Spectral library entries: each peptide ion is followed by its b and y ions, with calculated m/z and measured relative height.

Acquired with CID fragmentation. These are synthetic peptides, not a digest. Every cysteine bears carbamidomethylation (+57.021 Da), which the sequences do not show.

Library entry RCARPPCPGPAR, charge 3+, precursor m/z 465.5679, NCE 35
175.119,232 = y1+
249.145,58 = y5++
272.642,101 = b4++
317.139,29 = b2+
329.160,29 = y6++
343.209,43 = y3+
369.695,72 = b6++
377.687,43 = y7++
388.176,58 = b3+
400.230,72 = y4+
426.213,217 = y8++
449.710,261 = b7++
497.283,680 = y5+
498.237,188 = b8++
504.264,174 = y9++
526.747,290 = b9++
539.782,159 = y10++
544.277,58 = b4+
575.274,58 = b10++
610.792,999 = b11++
619.798,666 = y11++
641.330,14 = b5+
657.314,43 = y6+
754.366,29 = y7+
851.419,101 = y8+

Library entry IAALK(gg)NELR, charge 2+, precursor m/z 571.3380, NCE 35
175.119,140 = y1+
185.128,190 = b2+
256.166,260 = b3+
288.203,270 = y2+
363.219,20 = b6++
369.250,100 = b4+
387.217,170 = y5++
417.246,200 = y3+
427.740,120 = b7++
443.759,180 = y6++
479.277,999 = y7++
484.282,100 = b8++
514.796,889 = y8++
531.289,719 = y4+
611.388,370 = b5+
725.430,150 = b6+
773.426,500 = y5+
854.473,170 = b7+
886.510,220 = y6+
957.548,260 = y7+
967.557,220 = b8+
1028.585,70 = y8+

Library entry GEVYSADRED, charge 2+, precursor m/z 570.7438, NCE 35
187.071,210 = b2+
263.087,100 = y2+
286.140,539 = b3+
419.188,210 = y3+
428.178,60 = y7++
439.704,20 = b8++
449.203,380 = b4+
477.712,669 = y8++
504.225,739 = b9++
534.215,470 = y4+
536.235,250 = b5+
542.233,30 = y9++
605.253,410 = y5+
607.272,230 = b6+
692.285,999 = y6+
722.299,140 = b7+
855.348,989 = y7+
878.400,260 = b8+
954.416,230 = y8+
1007.443,140 = b9+

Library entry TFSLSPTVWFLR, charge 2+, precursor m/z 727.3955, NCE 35
249.123,70 = b2+
288.203,20 = y2+
336.155,40 = b3+
435.271,80 = y3+
449.239,30 = b4+
459.763,20 = y7++
503.279,30 = y8++
536.271,110 = b5+
603.338,70 = y10++
621.351,200 = y4+
676.872,10 = y11++
720.419,20 = y5+
821.467,20 = y6+
833.440,50 = b8+
918.520,999 = y7+
1005.552,559 = y8+
1019.520,30 = b9+
1118.636,90 = y9+
1166.588,10 = b10+
1205.668,310 = y10+
1279.672,10 = b11+

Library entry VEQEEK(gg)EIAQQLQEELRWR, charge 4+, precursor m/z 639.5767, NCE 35
229.118,140 = b2+
315.695,30 = y4++
357.177,70 = b3+
380.217,20 = y5++
419.895,20 = y9+++
429.204,30 = b6++
444.738,30 = y6++
462.581,60 = y10+++
486.219,230 = b4+
493.725,80 = b7++
508.767,120 = y7++
517.299,10 = y3+
523.955,150 = y12+++
550.267,120 = b8++
565.309,460 = y8++
585.786,140 = b9++
615.262,140 = b5+
629.339,350 = y9++
630.383,280 = y4+
647.682,80 = y14+++
649.815,10 = b10++
690.696,150 = y15+++
693.368,879 = y10++
713.844,100 = b11++
728.886,839 = y11++
732.369,30 = b17+++
733.710,220 = y16+++
759.426,20 = y5+
770.386,739 = b12++
776.396,999 = y17+++
785.428,350 = y12++
819.410,300 = y18+++
849.950,230 = y13++
857.400,30 = b6+
888.469,10 = y6+
963.458,10 = b15++
986.443,120 = b7+
1035.540,10 = y15++
1099.527,50 = b8+
1170.564,20 = b9+

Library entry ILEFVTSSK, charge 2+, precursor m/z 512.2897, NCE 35
211.616,10 = y4++
227.175,320 = b2+
234.145,20 = y2+
261.150,40 = y5++
321.177,110 = y3+
356.218,110 = b3+
399.206,80 = y7++
422.225,120 = y4+
455.748,190 = y8++
503.286,679 = b4+
521.293,70 = y5+
602.355,60 = b5+
668.361,280 = y6+
703.403,70 = b6+
790.435,20 = b7+
797.404,999 = y7+
877.467,40 = b8+
910.488,80 = y8+

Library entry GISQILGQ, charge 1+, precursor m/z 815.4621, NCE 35
258.145,20 = b3+
317.182,40 = y3+
386.203,60 = b4+
430.266,100 = y4+
499.287,549 = b5+
558.325,60 = y5+
612.372,999 = b6+
645.357,270 = y6+
669.393,679 = b7+